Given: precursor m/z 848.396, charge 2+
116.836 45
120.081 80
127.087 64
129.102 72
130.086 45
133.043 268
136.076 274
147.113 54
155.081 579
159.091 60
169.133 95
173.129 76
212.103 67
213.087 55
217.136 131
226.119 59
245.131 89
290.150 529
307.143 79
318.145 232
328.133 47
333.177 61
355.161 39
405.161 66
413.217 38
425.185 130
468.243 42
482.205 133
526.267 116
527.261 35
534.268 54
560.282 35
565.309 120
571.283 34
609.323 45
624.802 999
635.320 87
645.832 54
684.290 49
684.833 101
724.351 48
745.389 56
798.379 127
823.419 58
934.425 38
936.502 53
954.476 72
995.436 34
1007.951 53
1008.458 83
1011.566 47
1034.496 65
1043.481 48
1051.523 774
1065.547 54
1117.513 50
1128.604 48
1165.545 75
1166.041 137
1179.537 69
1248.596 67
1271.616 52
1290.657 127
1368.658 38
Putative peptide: C(pyrocam)ALPGYPGVYTNLC(cam)K - 70%
Precursor neutral mass: 1694.777 Da
Explained peaks:
ion	m/z
y1-18	129.102
y1-17	130.086
imm. C(cam)	133.043
imm. Y	136.076
y1	147.113
y2	307.143
int. PGY	318.145
b3	328.133
b4	425.185
b5	482.205
y9(2+)	526.267
y4	534.268
int. PGYPGV	571.283
y5	635.320
y12(2+)	684.833
y6	798.379
y8	954.476
y9-17	1034.496
y9	1051.523
y11	1271.616
y12	1368.658

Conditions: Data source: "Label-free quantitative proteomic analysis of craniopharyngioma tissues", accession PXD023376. The specimen is from Homo sapiens. Conditions of this sample: material: tumor tissue; clinical group: adamantinomatous craniopharyngioma. Digestion: trypsin. Fragment spectra were generated by HCD and measured on Q Exactive Plus.